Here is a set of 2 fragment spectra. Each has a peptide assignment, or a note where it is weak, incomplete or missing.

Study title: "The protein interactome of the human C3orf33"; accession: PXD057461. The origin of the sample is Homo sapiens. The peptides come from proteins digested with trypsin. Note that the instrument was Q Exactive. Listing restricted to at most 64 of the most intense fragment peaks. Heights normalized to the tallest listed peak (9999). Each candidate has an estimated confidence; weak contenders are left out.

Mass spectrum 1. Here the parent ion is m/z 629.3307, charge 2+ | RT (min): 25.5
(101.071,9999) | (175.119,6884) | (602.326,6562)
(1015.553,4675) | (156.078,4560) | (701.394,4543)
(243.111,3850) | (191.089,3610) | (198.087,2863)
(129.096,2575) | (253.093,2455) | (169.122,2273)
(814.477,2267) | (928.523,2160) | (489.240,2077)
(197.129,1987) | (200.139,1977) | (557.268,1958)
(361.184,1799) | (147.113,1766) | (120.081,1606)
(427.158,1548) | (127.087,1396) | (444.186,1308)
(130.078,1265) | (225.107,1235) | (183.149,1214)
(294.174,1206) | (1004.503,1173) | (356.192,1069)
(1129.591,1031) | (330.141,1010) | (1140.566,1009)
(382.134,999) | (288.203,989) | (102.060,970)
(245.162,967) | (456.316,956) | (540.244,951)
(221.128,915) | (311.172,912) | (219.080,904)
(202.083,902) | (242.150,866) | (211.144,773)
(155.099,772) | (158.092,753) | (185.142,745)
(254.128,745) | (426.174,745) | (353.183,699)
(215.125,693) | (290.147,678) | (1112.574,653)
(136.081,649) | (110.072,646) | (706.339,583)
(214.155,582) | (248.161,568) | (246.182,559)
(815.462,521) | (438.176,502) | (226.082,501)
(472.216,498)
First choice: [Carbamidomethyl]-ANSNLVLQADR
Reliability: moderate, 70%
Other possibilities: -
Fragment annotation: 175.119 is y1; 290.147 is y2; 361.184 is y3; 489.240 is y4; 602.326 is y5; 701.394 is y6; 814.477 is y7; 928.523 is y8; 1015.553 is y9; 1129.591 is y10; 243.111 is b2; 330.141 is b3; 444.186 is b4; 557.268 is b5; 158.092 is y1-NH3; 472.216 is y4-NH3; 1112.574 is y10-NH3; 226.082 is b2-NH3; 426.174 is b4-H2O; 427.158 is b4-NH3; 540.244 is b5-NH3; 101.071 is a1; 202.083 is int. NS; 214.155 is int. LQ-CO; 242.150 is int. LQ

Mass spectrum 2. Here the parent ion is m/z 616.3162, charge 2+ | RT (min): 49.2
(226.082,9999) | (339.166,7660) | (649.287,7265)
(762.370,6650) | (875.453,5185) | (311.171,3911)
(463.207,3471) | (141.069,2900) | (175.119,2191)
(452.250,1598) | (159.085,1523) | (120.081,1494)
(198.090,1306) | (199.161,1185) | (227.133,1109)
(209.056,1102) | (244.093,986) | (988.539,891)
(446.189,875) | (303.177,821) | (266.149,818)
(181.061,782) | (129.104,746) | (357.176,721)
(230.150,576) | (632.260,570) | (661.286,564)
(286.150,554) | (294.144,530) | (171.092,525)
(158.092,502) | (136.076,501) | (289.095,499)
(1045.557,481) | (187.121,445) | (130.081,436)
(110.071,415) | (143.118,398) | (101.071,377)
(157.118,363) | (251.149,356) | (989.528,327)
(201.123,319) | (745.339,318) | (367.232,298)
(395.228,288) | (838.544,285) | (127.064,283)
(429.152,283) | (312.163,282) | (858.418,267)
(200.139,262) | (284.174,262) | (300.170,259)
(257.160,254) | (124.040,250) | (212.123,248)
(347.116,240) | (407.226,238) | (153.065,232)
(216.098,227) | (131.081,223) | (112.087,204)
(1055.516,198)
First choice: E[Carbamidomethyl]GLLLWC[Carbamidomethyl]QR
Reliability: weak, 60%
Other possibilities: [Carbamidomethyl]-EGLLLWC[Carbamidomethyl]QR (very weak, 25%)
Positional isomers that this scan does not fully resolve.
Fragment annotation (first sequence): 175.119 is y1; 303.177 is y2; 463.207 is y3; 649.287 is y4; 762.370 is y5; 875.453 is y6; 988.539 is y7; 1045.557 is y8; 244.093 is b2; 357.176 is b3; 158.092 is y1-NH3; 286.150 is y2-NH3; 632.260 is y4-NH3; 745.339 is y5-NH3; 226.082 is b2-H2O; 339.166 is b3-H2O; 452.250 is b4-H2O; 216.098 is a2; 289.095 is int. C[Carbamidomethyl]Q; 300.170 is int. LW; 347.116 is int. WC[Carbamidomethyl]; 101.071 is imm(Q); 112.087 is imm(R-NH3)